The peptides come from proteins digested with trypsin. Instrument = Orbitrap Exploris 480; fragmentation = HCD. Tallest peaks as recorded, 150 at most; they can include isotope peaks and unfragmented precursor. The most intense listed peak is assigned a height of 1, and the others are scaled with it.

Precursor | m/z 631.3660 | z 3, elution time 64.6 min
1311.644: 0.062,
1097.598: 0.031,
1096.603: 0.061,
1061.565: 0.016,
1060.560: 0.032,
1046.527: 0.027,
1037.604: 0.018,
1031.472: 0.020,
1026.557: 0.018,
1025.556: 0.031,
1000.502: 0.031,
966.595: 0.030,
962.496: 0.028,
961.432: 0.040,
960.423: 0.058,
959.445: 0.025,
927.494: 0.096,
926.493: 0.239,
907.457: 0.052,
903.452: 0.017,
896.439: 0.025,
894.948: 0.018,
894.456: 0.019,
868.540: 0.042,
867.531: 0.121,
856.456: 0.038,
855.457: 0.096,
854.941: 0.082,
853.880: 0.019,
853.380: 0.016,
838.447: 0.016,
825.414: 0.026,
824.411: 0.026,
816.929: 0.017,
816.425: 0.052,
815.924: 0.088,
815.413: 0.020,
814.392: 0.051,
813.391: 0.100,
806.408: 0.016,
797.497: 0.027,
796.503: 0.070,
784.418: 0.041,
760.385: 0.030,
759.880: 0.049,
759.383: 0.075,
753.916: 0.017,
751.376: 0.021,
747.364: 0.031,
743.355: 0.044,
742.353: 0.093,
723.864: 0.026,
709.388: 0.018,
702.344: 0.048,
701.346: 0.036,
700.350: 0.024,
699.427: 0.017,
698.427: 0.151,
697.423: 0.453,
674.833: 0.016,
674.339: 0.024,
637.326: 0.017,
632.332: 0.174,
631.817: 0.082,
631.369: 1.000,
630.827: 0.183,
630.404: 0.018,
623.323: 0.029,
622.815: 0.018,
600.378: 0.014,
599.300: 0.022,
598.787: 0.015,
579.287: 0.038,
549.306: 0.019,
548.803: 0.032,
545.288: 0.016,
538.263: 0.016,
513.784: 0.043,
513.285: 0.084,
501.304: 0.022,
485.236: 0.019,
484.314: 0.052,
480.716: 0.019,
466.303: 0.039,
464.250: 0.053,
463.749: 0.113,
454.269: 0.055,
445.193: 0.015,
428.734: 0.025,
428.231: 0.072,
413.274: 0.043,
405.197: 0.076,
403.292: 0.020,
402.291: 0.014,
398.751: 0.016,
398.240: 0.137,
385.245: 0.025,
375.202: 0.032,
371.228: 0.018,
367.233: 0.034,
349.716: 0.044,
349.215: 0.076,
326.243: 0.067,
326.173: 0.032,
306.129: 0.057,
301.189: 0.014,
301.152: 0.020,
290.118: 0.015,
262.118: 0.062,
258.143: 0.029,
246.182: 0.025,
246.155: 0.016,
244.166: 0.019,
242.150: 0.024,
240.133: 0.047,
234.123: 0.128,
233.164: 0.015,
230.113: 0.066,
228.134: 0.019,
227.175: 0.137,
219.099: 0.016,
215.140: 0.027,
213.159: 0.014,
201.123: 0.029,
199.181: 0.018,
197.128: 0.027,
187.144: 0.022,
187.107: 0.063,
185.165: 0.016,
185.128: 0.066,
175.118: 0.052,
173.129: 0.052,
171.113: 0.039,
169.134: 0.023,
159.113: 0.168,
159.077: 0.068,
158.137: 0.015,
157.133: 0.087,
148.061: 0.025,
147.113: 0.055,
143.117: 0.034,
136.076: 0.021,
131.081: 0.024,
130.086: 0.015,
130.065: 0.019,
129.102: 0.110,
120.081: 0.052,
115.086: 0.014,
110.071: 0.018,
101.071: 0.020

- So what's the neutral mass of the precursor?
  M = (m/z − 1.00728) × 3 = 1891.076 Da.

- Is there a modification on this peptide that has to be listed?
  Nope.

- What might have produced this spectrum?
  {"IADKVDAAAAVAVPVEKPK": "99%"}

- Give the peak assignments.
  y1 at 147.113 | y2 at 244.166 | y4 at 501.304 | y6 at 697.423 | y6^2+ at 349.215 | y7^2+ at 398.751 | y8 at 867.531 | y9 at 966.595 | b2 at 185.128 | b8 at 784.418 | b9 at 855.457 | b9^2+ at 428.231 | b10 at 926.493 | b10^2+ at 463.749 | b11 at 1025.556 | b11^2+ at 513.285 | b12 at 1096.603 | b12^2+ at 548.803 | y1-18 at 129.102 | y1-17 at 130.086 | y4-18^2+ at 242.150 | a2 at 157.133 | p^3+ at 631.369 | internal-PVE at 326.173 | internal-VAVP at 367.233 | internal-PVEK at 454.269 | a2 13C at 158.137 | y6^2+ 13C at 349.716 | b9^2+ 13C at 428.734 | b10^2+ 13C at 464.250 | b11^2+ 13C at 513.784 | b12^2+ 13C at 549.306 | y6 13C at 698.427 | y6 13C2 at 699.427 | b9 13C at 856.456 | y8 13C at 868.540 | b10 13C at 927.494 | b11 13C at 1026.557 | b12 13C at 1097.598